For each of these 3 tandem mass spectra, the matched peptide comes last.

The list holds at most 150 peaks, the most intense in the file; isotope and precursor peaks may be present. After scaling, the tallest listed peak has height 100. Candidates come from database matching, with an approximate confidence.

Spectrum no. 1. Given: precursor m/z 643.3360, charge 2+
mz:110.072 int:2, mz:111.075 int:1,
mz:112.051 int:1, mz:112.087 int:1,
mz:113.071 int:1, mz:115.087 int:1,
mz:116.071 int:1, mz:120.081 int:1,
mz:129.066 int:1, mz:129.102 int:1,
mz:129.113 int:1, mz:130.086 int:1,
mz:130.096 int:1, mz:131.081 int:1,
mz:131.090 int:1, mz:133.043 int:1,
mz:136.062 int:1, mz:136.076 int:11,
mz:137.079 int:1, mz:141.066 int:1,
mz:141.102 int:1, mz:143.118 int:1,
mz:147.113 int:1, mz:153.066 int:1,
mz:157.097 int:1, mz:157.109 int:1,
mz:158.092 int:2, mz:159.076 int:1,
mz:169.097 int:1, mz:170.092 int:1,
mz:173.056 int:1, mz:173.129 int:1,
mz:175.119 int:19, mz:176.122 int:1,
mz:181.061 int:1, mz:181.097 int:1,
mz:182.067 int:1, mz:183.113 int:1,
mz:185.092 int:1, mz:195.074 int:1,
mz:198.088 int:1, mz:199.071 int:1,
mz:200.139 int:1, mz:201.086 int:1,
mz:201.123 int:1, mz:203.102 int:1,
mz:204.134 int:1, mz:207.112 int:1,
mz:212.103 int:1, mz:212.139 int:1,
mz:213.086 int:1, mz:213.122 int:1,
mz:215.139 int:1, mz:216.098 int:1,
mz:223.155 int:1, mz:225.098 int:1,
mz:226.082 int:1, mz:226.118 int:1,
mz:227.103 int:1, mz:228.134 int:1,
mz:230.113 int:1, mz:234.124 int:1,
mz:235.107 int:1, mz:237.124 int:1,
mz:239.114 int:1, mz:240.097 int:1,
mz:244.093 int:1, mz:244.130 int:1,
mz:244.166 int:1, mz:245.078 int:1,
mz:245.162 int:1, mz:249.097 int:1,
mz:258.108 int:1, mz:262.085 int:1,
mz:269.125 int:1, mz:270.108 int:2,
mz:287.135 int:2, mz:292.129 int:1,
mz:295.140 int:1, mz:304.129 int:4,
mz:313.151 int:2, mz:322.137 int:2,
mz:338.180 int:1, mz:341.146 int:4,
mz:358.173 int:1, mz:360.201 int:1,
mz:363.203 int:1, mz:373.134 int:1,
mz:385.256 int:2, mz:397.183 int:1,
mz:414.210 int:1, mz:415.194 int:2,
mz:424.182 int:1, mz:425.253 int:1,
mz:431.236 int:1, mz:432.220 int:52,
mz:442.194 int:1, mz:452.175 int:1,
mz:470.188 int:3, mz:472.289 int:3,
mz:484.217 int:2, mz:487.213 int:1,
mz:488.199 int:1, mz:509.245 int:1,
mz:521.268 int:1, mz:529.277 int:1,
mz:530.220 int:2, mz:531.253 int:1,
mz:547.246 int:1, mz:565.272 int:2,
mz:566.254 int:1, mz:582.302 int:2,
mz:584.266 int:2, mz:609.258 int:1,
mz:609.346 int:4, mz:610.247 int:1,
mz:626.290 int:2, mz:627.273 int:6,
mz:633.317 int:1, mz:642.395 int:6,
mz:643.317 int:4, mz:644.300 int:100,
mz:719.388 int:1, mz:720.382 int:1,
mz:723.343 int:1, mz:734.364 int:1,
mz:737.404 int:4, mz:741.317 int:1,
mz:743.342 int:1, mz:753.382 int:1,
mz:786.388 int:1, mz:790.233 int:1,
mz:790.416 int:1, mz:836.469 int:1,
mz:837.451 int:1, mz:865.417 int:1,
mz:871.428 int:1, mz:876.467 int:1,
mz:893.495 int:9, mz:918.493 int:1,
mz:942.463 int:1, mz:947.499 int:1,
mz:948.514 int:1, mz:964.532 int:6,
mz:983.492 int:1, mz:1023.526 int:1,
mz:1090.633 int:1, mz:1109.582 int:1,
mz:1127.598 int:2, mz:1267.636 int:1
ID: GTYAGVQHSPLR (99%)
Theoretical neutral mass: 1284.6575 Da
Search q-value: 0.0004
Peak assignments:
m/z 110.072: H immonium
m/z 111.075: H immonium iso1
m/z 112.087: R-NH3 immonium
m/z 129.113: R immonium
m/z 131.081: a2
m/z 136.076: Y immonium
m/z 137.079: Y immonium iso1
m/z 141.066: b2-H2O
m/z 157.109: y1-H2O
m/z 158.092: y1-NH3
m/z 159.076: b2
m/z 175.119: y1
m/z 176.122: y1 iso1
m/z 228.134: int AGV
m/z 292.129: int YAG
m/z 304.129: b3-H2O
m/z 322.137: b3
m/z 360.201: y6-H2O++
m/z 385.256: y3
m/z 472.289: y4
m/z 531.253: b6-H2O
m/z 609.346: y5
m/z 719.388: y6-H2O
m/z 720.382: y6-NH3
m/z 737.404: y6
m/z 836.469: y7
m/z 876.467: y8-NH3
m/z 893.495: y8
m/z 947.499: y9-NH3
m/z 964.532: y9
m/z 1109.582: y10-H2O
m/z 1127.598: y10

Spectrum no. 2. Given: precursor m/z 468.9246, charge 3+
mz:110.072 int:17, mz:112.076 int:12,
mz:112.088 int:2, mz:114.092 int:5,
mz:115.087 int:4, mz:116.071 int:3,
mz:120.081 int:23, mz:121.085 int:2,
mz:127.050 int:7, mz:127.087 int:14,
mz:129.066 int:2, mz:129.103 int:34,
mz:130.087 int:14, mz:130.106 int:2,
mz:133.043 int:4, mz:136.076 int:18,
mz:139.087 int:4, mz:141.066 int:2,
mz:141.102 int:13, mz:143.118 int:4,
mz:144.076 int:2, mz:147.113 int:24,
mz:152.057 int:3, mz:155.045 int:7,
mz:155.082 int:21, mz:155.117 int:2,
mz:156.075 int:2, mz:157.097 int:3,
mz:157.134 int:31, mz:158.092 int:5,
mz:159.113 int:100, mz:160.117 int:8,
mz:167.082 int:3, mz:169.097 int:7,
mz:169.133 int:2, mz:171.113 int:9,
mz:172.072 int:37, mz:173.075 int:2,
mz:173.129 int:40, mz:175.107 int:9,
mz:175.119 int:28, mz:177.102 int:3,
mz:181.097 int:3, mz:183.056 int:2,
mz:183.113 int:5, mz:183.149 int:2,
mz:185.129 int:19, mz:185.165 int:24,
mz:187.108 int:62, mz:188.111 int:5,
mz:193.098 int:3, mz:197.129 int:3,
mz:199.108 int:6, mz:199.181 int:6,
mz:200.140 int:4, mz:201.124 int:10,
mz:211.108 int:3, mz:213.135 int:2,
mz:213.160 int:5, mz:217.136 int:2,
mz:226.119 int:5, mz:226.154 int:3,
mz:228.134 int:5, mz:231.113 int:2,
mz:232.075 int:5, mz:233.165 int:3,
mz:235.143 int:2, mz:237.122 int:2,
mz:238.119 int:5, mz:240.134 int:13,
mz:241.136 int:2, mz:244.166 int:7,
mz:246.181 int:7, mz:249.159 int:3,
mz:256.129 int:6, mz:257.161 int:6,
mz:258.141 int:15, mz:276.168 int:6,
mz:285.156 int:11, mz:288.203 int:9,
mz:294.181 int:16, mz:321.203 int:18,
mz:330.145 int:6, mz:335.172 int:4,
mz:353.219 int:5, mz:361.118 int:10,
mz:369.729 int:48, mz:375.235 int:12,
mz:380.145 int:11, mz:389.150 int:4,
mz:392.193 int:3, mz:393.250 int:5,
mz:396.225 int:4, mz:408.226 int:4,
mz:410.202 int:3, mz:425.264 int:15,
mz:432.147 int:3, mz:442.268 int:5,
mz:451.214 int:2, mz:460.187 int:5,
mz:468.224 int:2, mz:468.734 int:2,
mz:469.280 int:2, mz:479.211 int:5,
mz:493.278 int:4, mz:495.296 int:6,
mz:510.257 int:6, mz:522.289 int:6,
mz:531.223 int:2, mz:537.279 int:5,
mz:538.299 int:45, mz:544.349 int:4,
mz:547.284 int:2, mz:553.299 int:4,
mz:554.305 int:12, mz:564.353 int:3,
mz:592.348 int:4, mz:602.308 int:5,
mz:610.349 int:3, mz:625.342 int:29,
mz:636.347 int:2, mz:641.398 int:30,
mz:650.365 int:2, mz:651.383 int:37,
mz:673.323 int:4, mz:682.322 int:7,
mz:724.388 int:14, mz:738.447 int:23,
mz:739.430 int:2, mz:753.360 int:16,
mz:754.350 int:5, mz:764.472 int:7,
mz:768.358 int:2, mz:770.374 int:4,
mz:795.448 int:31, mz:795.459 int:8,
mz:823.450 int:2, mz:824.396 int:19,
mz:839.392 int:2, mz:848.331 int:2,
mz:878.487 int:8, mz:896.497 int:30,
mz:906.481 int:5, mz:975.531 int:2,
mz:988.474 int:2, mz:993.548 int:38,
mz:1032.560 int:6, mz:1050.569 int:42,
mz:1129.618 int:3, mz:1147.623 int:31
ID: SVAPGPTGLAEHLR (99%)
Theoretical neutral mass: 1403.7521 Da
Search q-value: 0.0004
Peak assignments:
m/z 110.072: H immonium
m/z 112.088: R-NH3 immonium
m/z 158.092: y1-NH3
m/z 159.113: a2
m/z 160.117: a2 iso1
m/z 169.097: b2-H2O
m/z 175.119: y1
m/z 187.108: b2
m/z 188.111: b2 iso1
m/z 213.135: y3++
m/z 226.119: int APG
m/z 238.119: int GPT-H2O
m/z 240.134: b3-H2O
m/z 241.136: b3-H2O iso1
m/z 256.129: int GPT
m/z 288.203: y2
m/z 410.202: int PGPTG
m/z 425.264: y3
m/z 537.279: y4-NH3
m/z 554.305: y4
m/z 625.342: y5
m/z 650.365: y13-H2O++
m/z 795.448: y7
m/z 878.487: y8-H2O
m/z 896.497: y8
m/z 975.531: y9-H2O
m/z 993.548: y9
m/z 1032.560: y10-H2O
m/z 1050.569: y10
m/z 1129.618: y11-H2O
m/z 1147.623: y11

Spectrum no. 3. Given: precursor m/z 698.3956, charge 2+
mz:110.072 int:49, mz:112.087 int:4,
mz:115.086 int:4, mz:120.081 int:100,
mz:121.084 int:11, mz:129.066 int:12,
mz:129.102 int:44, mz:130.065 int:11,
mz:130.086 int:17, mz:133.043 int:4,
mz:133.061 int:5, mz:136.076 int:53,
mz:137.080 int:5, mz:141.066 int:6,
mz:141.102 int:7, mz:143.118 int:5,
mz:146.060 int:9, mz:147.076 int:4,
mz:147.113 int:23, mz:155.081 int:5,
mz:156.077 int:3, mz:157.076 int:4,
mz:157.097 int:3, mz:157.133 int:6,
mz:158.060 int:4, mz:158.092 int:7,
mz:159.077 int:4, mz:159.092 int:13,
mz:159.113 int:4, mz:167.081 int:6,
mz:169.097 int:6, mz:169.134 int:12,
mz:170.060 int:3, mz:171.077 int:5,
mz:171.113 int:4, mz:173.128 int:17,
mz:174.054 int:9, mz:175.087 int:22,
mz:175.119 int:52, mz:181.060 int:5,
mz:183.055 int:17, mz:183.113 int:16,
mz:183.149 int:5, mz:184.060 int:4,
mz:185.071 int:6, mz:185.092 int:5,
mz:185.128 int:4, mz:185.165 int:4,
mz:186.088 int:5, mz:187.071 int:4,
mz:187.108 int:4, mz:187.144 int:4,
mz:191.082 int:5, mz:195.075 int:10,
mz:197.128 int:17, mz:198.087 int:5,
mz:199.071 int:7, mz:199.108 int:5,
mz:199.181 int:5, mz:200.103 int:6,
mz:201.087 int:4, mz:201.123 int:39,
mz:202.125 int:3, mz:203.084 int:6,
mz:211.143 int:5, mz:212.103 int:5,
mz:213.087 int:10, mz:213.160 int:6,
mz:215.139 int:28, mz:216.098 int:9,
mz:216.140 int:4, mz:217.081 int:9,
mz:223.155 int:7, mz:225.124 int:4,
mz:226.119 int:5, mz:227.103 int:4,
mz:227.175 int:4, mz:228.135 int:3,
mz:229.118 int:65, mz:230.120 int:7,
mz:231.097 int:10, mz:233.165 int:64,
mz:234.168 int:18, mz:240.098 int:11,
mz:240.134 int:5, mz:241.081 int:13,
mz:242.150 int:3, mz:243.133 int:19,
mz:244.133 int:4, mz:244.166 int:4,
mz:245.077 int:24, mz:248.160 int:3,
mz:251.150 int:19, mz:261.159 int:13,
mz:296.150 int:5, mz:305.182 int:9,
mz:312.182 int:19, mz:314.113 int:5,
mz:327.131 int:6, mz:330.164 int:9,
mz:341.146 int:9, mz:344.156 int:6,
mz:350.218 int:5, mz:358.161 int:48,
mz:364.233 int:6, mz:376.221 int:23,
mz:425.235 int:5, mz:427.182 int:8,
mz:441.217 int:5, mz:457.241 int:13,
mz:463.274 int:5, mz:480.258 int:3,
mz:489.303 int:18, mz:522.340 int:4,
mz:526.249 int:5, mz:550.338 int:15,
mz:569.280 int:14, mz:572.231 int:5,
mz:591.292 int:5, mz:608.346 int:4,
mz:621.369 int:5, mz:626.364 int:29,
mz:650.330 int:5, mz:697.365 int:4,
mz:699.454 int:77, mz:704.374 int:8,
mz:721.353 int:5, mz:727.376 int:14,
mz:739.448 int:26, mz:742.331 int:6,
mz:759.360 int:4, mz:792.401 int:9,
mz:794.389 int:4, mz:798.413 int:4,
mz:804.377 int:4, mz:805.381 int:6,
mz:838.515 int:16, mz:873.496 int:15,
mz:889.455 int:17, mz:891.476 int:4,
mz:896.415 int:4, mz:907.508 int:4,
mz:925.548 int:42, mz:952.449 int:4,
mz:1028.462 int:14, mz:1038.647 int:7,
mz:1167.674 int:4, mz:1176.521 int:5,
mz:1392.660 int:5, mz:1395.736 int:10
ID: LDELSVIHIAGTK (99%)
Theoretical neutral mass: 1394.7769 Da
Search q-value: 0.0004
Peak assignments:
m/z 110.072: H immonium
m/z 129.102: y1-H2O
m/z 130.086: y1-NH3
m/z 147.113: y1
m/z 201.123: a2
m/z 202.125: a2 iso1
m/z 229.118: b2
m/z 230.120: b2 iso1
m/z 242.150: int IAG
m/z 248.160: y2
m/z 305.182: y3
m/z 330.164: a3
m/z 350.218: int VIH
m/z 358.161: b3
m/z 364.233: int IHI
m/z 376.221: y4
m/z 463.274: y9++
m/z 489.303: y5
m/z 626.364: y6
m/z 739.448: y7
m/z 838.515: y8
m/z 925.548: y9
m/z 1167.674: y11

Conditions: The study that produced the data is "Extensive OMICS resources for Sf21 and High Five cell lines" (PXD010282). The study's record names Spodoptera frugiperda and Trichoplusia ni. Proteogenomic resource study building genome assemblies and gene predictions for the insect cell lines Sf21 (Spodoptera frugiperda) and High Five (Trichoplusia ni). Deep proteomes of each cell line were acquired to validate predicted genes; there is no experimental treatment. Proteolysis was carried out with trypsin. Processing: isotope clusters collapsed and converted to charge 1; other peaks left as measured.